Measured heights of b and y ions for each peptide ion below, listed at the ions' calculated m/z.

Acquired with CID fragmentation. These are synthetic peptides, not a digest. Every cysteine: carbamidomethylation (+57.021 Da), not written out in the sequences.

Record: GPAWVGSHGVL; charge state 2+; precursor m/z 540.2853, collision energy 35
226.119=3 [b3+] 412.198=13 [b4+] 425.251=12 [y4+] 474.738=100 [b10++] 511.266=15 [b5+]
512.283=8 [y5+] 568.288=1 [b6+] 569.304=23 [y6+] 668.373=25 [y7+] 792.379=2 [b8+]
849.400=6 [b9+] 854.452=8 [y8+] 925.489=3 [y9+] 948.469=15 [b10+]

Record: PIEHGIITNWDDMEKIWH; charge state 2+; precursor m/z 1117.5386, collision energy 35
342.156=7 [y2+] 455.240=5 [y3+] 477.246=5 [b4+] 534.267=7 [b5+] 583.335=7 [y4+]
647.351=22 [b6+] 696.333=2 [b12++] 712.378=3 [y5+] 760.435=24 [b7+] 761.853=4 [b13++]
826.375=4 [b14++] 843.418=29 [y6+] 861.483=7 [b8+] 879.419=7 [y14++] 890.422=13 [b15++]
946.964=38 [b16++] 947.949=32 [y15++] 958.445=21 [y7+] 975.526=13 [b9+] 1012.470=10 [y16++]
1040.004=100 [b17++] 1069.012=5 [y17++] 1073.472=17 [y8+] 1161.605=11 [b10+] 1259.551=11 [y9+]
1276.632=29 [b11+] 1373.594=15 [y10+] 1391.659=28 [b12+] 1474.642=28 [y11+] 1522.699=9 [b13+]
1587.726=21 [y12+] 1651.742=16 [b14+] 1700.810=4 [y13+] 1757.832=12 [y14+] 1779.837=11 [b15+]
1892.921=10 [b16+] 1894.891=3 [y15+]

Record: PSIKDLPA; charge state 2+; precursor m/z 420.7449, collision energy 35
185.092=19 [b2+] 187.108=91 [y2+] 298.176=5 [b3+] 300.192=27 [y3+] 327.695=3 [b6++]
328.703=1 [y6++] 376.221=69 [b7++] 426.271=4 [b4+] 541.298=22 [b5+] 543.314=16 [y5+]
654.382=100 [b6+] 656.398=45 [y6+] 743.430=39 [y7+]

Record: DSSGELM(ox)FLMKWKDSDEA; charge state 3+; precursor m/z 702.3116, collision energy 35
203.066=2 [b2+] 332.643=1 [y6++] 334.124=2 [y3+] 347.120=1 [b4+] 421.157=2 [y4+]
425.682=1 [y7++] 476.162=6 [b5+] 489.730=5 [y8++] 536.183=5 [y5+] 555.250=13 [y9++]
589.246=10 [b6+] 611.792=5 [y10++] 628.289=8 [b11++] 664.278=18 [y6+] 685.326=37 [y11++]
721.328=2 [b12++] 736.282=2 [b7+] 758.844=19 [y12++] 785.376=6 [b13++] 815.386=47 [y13++]
842.889=6 [b14++] 850.358=8 [y7+] 879.907=14 [y14++] 883.350=7 [b8+] 886.405=8 [b15++]
908.418=63 [y15++] 943.919=21 [b16++] 951.934=100 [y16++] 978.453=4 [y8+] 995.450=2 [y17++]
996.434=7 [b9+] 1008.440=84 [b17++] 1109.493=2 [y9+] 1127.475=3 [b10+]

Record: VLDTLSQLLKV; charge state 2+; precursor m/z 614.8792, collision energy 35
213.160=4 [b2+] 246.181=26 [y2+] 328.187=4 [b3+] 359.265=6 [y3+] 429.234=5 [b4+]
472.349=4 [y4+] 542.318=19 [b5+] 556.340=51 [b10++] 565.345=2 [y10++] 600.408=4 [y5+]
629.350=3 [b6+] 687.440=20 [y6+] 757.409=6 [b7+] 800.524=3 [y7+] 870.493=14 [b8+]
901.572=4 [y8+] 983.577=100 [b9+] 1016.599=21 [y9+] 1111.672=8 [b10+]

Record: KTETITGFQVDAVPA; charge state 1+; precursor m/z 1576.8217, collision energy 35
878.462=3 [b8+] 1006.520=2 [b9+] 1105.589=5 [b10+] 1220.616=9 [b11+] 1291.653=8 [b12+]
1390.721=100 [b13+] 1487.774=1 [b14+]

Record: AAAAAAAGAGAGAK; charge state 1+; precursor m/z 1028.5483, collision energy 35
346.208=6 [y4+] 356.193=10 [b5+] 403.230=41 [y5+] 427.230=12 [b6+] 474.267=25 [y6+]
498.267=8 [b7+] 531.289=100 [y7+] 555.289=36 [b8+] 602.326=73 [y8+] 626.326=24 [b9+]
673.363=52 [y9+] 683.347=70 [b10+] 744.400=41 [y10+] 754.384=32 [b11+] 811.406=46 [b12+]
815.437=33 [y11+] 882.443=30 [b13+] 886.474=34 [y12+] 957.511=3 [y13+]

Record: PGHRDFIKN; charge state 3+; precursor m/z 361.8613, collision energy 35
133.061=9 [y1+] 155.081=5 [b2+] 224.624=5 [b4++] 261.156=6 [y2+] 282.138=38 [b5++]
292.140=4 [b3+] 318.671=5 [y5++] 355.672=100 [b6++] 374.240=2 [y3+] 396.722=7 [y6++]
412.214=16 [b7++] 448.242=7 [b4+] 465.251=47 [y7++] 476.262=36 [b8++] 493.762=82 [y8++]
521.308=11 [y4+] 636.335=1 [y5+] 710.337=2 [b6+] 823.421=6 [b7+]

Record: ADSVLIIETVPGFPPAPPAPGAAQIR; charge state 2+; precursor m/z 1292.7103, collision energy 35
599.340=2 [b6+] 712.410=7 [y7+] 841.467=3 [b8+] 942.514=2 [b9+] 977.553=32 [y10+]
1041.583=5 [b10+] 1106.628=1 [y22++] 1145.643=2 [y12+] 1195.657=2 [b12+] 1242.695=67 [y13+]
1342.725=7 [b13+] 1389.764=2 [y14+] 1446.785=3 [y15+] 1543.838=100 [y16+] 1607.868=5 [b16+]
1642.906=4 [y17+] 1743.954=3 [y18+] 1872.997=4 [y19+] 1986.081=1 [y20+]

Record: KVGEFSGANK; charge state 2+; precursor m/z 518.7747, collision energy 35
228.171=5 [b2+] 261.156=5 [y2+] 281.155=3 [b5++] 332.193=2 [y3+] 389.214=4 [y4+]
414.235=6 [b4+] 445.722=1 [b9++] 454.727=2 [y9++] 476.246=9 [y5+] 561.303=4 [b5+]
623.315=20 [y6+] 648.335=5 [b6+] 705.357=4 [b7+] 752.357=4 [y7+] 776.394=15 [b8+]
809.379=100 [y8+] 890.437=15 [b9+] 908.447=69 [y9+]

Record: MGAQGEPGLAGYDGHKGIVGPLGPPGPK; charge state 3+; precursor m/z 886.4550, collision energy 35
388.165=2 [b4+] 552.314=1 [y6+] 574.229=4 [b6+] 608.874=3 [y13++] 705.914=4 [y15++]
762.451=2 [y8+] 763.428=3 [y16++] 785.359=2 [b16++] 813.870=1 [b17++] 819.472=6 [y9+]
841.387=3 [b9+] 844.960=2 [y17++] 870.412=6 [b18++] 873.470=7 [y18++] 908.989=9 [y19++]
912.424=2 [b10+] 918.541=5 [y10+] 919.946=6 [b19++] 948.457=2 [b20++] 994.042=3 [y21++]
996.983=2 [b21++] 1042.568=100 [y22++] 1088.646=4 [y12+] 1107.089=6 [y23++] 1135.600=26 [y24++]
1199.629=2 [y25++] 1247.536=2 [b13+] 1263.659=1 [y27++] 1410.822=1 [y15+]

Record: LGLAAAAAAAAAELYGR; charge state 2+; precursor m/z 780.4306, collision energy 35
232.140=12 [y2+] 284.197=2 [b3+] 355.234=2 [b4+] 395.204=37 [y3+] 426.271=9 [b5+]
497.308=19 [b6+] 508.288=55 [y4+] 568.345=33 [b7+] 637.330=75 [y5+] 638.836=21 [y14++]
639.382=55 [b8+] 695.378=4 [y15++] 708.367=100 [y6+] 710.420=84 [b9+] 723.889=5 [y16++]
850.442=95 [y8+] 852.494=76 [b11+] 921.479=77 [y9+] 923.531=55 [b12+] 992.516=63 [y10+]
1052.573=37 [b13+] 1063.553=45 [y11+] 1134.590=31 [y12+] 1165.658=39 [b14+] 1205.627=12 [y13+]
1276.664=4 [y14+] 1328.721=39 [b15+] 1385.742=19 [b16+]

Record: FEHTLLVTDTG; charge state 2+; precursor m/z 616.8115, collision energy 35
177.087=2 [y2+] 277.118=1 [b2+] 292.114=5 [y3+] 371.200=4 [b6++] 393.162=19 [y4+]
414.177=3 [b3+] 471.258=4 [b8++] 492.230=13 [y5+] 515.225=5 [b4+] 528.772=15 [b9++]
543.277=9 [y10++] 579.295=100 [b10++] 605.314=8 [y6+] 628.309=4 [b5+] 718.398=2 [y7+]
741.393=24 [b6+] 819.446=27 [y8+] 840.461=82 [b7+] 941.509=16 [b8+] 956.505=1 [y9+]
1056.536=15 [b9+] 1085.547=1 [y10+]